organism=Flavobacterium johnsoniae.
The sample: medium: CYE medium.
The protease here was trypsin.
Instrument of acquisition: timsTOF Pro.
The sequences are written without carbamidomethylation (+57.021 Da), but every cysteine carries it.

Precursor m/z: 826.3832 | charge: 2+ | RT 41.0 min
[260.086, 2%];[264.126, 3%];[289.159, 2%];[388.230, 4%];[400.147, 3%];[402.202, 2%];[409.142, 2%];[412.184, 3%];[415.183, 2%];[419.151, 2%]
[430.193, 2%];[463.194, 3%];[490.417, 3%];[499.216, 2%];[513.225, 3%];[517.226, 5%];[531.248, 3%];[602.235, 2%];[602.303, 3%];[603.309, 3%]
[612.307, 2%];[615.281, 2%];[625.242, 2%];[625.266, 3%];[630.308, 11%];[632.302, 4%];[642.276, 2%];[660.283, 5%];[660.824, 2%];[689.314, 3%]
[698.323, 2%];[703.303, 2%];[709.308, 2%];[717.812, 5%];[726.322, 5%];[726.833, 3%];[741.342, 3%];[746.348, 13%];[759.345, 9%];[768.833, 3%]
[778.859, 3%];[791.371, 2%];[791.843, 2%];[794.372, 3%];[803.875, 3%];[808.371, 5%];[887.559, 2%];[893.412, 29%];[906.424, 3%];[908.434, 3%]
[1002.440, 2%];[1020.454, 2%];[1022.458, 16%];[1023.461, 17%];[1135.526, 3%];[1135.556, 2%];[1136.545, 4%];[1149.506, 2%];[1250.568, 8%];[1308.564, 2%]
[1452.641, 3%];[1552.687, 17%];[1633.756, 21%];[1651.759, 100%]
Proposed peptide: VTGSGDIEFNEDVNR
Match confidence: confident
Not ruled out: none in contention
Formula: C68H106N20O28
Mass error: +2.0 ppm
Fragment assignments: 260.09 -> int SGD, 289.16 -> y2, 388.23 -> y3, 402.20 -> b5, 415.18 -> int GDIE, 499.22 -> b6-H2O, 517.23 -> b6, 612.31 -> b7-H2O, 615.28 -> y5-NH3, 630.31 -> b7, 632.30 -> y5, 717.81 -> y13-NH3²⁺, 726.32 -> y13²⁺, 741.34 -> b8-H2O, 746.35 -> y6, 759.35 -> b8, 893.41 -> y7, 906.42 -> b9, 1002.44 -> b10-H2O, 1020.45 -> b10, 1022.46 -> y8, 1023.46 -> y8 iso1, 1135.53 -> y9, 1149.51 -> b11, 1250.57 -> y10, 1552.69 -> y14, 1651.76 -> prec